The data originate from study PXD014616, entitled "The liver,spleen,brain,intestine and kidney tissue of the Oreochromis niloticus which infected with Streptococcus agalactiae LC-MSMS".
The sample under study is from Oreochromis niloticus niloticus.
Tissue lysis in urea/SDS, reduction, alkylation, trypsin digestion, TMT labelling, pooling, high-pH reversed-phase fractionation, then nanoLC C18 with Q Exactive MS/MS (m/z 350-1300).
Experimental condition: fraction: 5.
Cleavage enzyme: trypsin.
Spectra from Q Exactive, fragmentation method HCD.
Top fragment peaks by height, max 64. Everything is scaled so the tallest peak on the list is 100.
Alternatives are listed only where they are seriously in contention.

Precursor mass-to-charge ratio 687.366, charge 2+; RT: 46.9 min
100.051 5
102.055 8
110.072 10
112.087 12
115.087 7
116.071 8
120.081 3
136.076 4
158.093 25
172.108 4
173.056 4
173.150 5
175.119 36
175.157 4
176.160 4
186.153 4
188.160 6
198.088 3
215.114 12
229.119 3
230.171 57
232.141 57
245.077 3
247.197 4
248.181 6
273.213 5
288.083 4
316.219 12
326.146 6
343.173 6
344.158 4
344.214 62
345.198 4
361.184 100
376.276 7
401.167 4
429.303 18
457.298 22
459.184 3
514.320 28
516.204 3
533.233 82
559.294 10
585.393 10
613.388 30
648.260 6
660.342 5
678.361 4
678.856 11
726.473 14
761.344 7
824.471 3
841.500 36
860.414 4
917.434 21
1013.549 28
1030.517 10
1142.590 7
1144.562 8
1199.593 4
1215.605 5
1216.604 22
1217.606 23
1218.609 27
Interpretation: [TMT6plex]-NIGVLDGDEGR
Reliability: 99%
Alternatives: none
Mods: a TMT 6/10/11-plex tag on the N-terminus; Calculated monoisotopic mass: 1372.7149 Da; Explained intensity: 79%; Bond coverage: 9 of 10; Protein's organism: Oreochromis niloticus; Precursor neutral mass: 1372.717 Da
Ions assigned:
100.051 5 unassigned
102.055 8 E immonium
110.072 10 unassigned
112.087 12 R-NH3 immonium
115.087 7 unassigned
116.071 8 unassigned
120.081 3 unassigned
136.076 4 unassigned
158.093 25 y1-NH3
172.108 4 unassigned
173.056 4 int(DG)
173.150 5 unassigned
175.119 36 y1
175.157 4 unassigned
176.160 4 unassigned
186.153 4 unassigned
188.160 6 unassigned
198.088 3 unassigned
215.114 12 y2-NH3
229.119 3 int(LD)
230.171 57 cleaved tag
232.141 57 y2
245.077 3 int(DE)
247.197 4 unassigned
248.181 6 unassigned
273.213 5 unassigned
288.083 4 int(DGD)
316.219 12 a1
326.146 6 unassigned
343.173 6 y3-H2O
344.158 4 y3-NH3
344.214 62 b1
345.198 4 unassigned
361.184 100 y3
376.276 7 unassigned
401.167 4 int(LDGD)
429.303 18 a2
457.298 22 b2
459.184 3 y4-NH3
514.320 28 b3
516.204 3 y5-NH3
533.233 82 y5
559.294 10 unassigned
585.393 10 a4
613.388 30 b4
648.260 6 y6
660.342 5 unassigned
678.361 4 prec-H2O(2+)
678.856 11 prec-NH3(2+)
726.473 14 b5
761.344 7 y7
824.471 3 b6-NH3
841.500 36 b6
860.414 4 y8
917.434 21 y9
1013.549 28 b8
1030.517 10 y10
1142.590 7 b9
1144.562 8 unassigned
1199.593 4 unassigned
1215.605 5 unassigned
1216.604 22 unassigned
1217.606 23 unassigned
1218.609 27 unassigned